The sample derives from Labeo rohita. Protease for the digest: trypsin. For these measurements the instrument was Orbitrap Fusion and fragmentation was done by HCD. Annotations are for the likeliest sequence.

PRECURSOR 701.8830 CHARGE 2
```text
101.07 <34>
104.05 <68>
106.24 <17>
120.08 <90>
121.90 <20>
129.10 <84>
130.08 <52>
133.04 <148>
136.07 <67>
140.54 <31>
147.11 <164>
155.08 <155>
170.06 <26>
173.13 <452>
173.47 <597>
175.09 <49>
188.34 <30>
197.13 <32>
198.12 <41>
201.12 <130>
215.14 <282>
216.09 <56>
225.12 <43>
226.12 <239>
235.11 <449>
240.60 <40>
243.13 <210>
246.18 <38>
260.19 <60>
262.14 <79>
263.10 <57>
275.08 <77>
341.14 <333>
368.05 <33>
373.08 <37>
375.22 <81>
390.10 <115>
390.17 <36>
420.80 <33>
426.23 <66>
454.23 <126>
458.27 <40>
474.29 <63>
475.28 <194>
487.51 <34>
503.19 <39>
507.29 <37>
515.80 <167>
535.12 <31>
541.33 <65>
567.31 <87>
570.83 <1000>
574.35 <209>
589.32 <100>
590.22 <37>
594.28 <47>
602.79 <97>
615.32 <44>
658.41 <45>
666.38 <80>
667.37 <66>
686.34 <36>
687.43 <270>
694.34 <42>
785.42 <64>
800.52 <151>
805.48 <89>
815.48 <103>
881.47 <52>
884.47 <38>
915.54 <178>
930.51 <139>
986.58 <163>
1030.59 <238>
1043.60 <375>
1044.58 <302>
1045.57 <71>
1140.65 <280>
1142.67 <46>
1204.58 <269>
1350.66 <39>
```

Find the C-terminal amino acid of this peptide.
Lysine (K).

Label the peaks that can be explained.
570.83 y11++; 235.11 a2; 1043.60 y10; 341.14 PGAD internal; 1140.65 y11; 687.43 y6; 226.12 PGA internal; 574.35 y5; 475.28 y4; 915.54 y8; 147.11 y1; 986.58 y9; 800.52 y7; 454.23 PGADI internal; 120.08 Imm-F; 567.31 PGADII internal; 129.10 y1-H2O; 260.19 y2; 263.10 b2; 130.08 y1-NH3; 458.27 y8++; 101.07 Imm-Q

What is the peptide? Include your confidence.
DFPGADIIVSQIK
Est. probability: 0.99

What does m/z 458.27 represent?
The peak at m/z 458.27 is assigned to y8++, which represents the last 8 residues (DIIVSQIK), charge 2+.

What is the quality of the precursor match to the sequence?
Calculation gives m/z 701.8825, hence an error of +0.8 ppm.

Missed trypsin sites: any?
It has none.

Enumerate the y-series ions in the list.
y1, y2, y4, y5, y6, y7, y8, y9, y10 and y11.